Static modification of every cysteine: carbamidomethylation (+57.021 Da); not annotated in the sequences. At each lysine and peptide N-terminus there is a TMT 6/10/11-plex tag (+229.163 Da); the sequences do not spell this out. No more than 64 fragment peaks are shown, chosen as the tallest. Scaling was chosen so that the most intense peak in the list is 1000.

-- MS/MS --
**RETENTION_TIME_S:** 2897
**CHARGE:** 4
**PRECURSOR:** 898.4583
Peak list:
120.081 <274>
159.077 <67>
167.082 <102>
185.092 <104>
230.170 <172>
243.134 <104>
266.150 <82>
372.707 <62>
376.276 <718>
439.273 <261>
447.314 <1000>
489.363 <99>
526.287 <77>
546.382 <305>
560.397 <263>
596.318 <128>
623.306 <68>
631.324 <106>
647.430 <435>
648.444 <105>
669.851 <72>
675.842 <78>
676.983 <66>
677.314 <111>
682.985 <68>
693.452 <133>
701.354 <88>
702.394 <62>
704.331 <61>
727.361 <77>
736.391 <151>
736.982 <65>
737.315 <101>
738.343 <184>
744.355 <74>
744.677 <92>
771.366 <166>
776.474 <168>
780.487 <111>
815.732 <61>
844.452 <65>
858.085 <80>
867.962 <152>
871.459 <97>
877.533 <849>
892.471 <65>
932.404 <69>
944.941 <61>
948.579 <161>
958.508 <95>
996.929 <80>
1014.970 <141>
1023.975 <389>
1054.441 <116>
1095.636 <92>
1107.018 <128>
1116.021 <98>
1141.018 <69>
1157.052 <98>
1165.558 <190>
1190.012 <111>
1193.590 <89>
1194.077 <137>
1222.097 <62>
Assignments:
376.276,y1
447.314,y2
560.397,y3
647.430,y4
776.474,y5
944.941,b14++
1023.975,b16++
682.985,b16+++
1116.021,b18++
744.355,b18+++
1165.558,b19++
1222.097,b20++
858.085,b21+++
1014.970,b16-H2O++
1107.018,b18-H2O++
159.077,internal SA
167.082,internal PS-H2O
185.092,internal PS
243.134,internal LE
526.287,internal PSVLE
230.170,intact tag
Proposed peptide: IHSMCPDCPHPVDLSAPSVLEAATESLAK (0.90)
Chemical formula: C149[13C]8H254N38[15N]2O49S3
Precursor mass error: +1.6 ppm
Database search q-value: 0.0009
Protein match: Fetuin-B (Fetub, Q9QX79)
Taxon: Rattus norvegicus
Neutral mass: 3589.804 Da
Order taken from the database: I1-L14, S15-A16, P17-S18, A22-T24

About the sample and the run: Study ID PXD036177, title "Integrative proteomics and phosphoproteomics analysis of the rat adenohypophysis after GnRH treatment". The biological material was derived from Rattus norvegicus. Sample conditions: material: adenohypophysis; multiplexed conditions: negative control and GnRH (gonadorelin) treated. Digested with trypsin. MS2 spectra: HCD, acquired on Q Exactive HF.